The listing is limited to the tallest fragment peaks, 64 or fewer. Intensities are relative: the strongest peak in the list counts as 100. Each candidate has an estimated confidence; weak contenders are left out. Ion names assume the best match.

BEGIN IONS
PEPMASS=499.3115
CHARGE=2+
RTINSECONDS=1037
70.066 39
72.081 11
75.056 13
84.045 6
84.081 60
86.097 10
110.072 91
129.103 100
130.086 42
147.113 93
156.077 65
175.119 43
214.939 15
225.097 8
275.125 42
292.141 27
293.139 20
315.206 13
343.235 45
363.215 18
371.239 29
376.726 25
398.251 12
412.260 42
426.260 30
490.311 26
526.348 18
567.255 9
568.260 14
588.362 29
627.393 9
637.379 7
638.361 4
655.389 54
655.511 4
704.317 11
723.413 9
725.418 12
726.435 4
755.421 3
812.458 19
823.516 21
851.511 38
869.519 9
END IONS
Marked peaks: 147.113 y1 +K, 343.235 y3 +PV, 398.251 b3 +RQI, 526.348 b4 +K, 655.389 b5 +E, 376.726 b6^2 +P, 851.511 b7 +V, 426.260 b7^2, 129.103 y1-18, 130.086 y1-17, 412.260 y7-18^2, 637.379 b5-18, 638.361 b5-17, 627.393 a5, 823.516 a7, 490.311 parent-18^2, 70.066 immonium P, 72.081 immonium V, 84.045 immonium E-18, 84.081 immonium K-17, 86.097 immonium L/I
Leading candidate: RQIKEPVK
Probability: 95%
Modifications: none
Molecular formula: C44H80N14O12
Calculated mass: 996.6080 Da
Precursor mass error: +0.4 ppm
Backbone bonds with an ion: 5 of 7
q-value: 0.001
Protein's organism: Mus musculus
Precursor neutral mass: 996.608 Da

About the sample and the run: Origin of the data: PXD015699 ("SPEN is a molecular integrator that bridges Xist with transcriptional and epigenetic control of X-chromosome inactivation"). Organism: Mus musculus. Conditions of this sample: material: nuclear extract; extract: GFP-trap immunoprecipitate. Peptides were generated by digestion with trypsin. Peptides were fragmented with HCD and the spectra were recorded on Q Exactive HF-X.